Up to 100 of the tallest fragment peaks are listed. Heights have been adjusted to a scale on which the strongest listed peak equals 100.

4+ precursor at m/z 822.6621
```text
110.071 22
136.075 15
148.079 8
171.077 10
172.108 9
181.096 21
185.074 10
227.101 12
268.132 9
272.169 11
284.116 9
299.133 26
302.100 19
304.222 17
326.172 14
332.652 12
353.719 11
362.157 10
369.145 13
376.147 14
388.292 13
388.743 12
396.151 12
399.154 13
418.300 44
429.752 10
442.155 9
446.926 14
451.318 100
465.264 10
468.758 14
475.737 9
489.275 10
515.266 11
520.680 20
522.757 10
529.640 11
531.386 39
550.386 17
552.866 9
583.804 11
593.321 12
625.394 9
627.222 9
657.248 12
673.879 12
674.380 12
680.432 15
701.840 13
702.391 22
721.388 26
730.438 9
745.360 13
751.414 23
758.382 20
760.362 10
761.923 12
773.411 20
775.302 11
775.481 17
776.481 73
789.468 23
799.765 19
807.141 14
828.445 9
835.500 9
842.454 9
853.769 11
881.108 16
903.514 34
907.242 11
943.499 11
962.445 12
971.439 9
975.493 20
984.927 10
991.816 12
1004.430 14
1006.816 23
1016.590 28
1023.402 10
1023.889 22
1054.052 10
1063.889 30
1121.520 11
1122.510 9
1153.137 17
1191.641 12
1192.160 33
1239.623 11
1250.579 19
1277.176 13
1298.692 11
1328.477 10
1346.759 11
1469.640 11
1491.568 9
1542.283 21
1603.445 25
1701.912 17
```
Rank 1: (+304.21)-IIEENITSAAPSNDQDGEYC(+57.02)PEVK(+304.21)
Probability: 90%
Elemental formula: C128[13C]14H225N31[15N]4O51S; Calculated mass: 3286.6160 Da; Mass error: +1.0 ppm; Backbone bonds with an ion: 10 of 23; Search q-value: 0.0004; Protein: SRSF protein kinase 2 (SRPK2, P78362); Organism: Homo sapiens; Measured neutral mass: 3286.619 Da
Marked peaks:
* 136.075 = Imm-Y
* 299.133 = int(PSN)
* 326.172 = int(PEV)
* 388.743 = y4^2
* 418.300 = b1
* 451.318 = y1
* 468.758 = y5^2
* 531.386 = b2
* 550.386 = y2
* 657.248 = int(PSNDQD)
* 776.481 = y4
* 789.468 = b4
* 903.514 = b5
* 962.445 = y14-H2O^2
* 971.439 = y14^2
* 1016.590 = b6
* 1346.759 = b10

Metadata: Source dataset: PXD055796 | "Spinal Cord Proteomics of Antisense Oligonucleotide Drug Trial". The sample material stems from Homo sapiens. The protein sample was treated with trypsin for digestion. Instrument: Orbitrap Astral, HCD.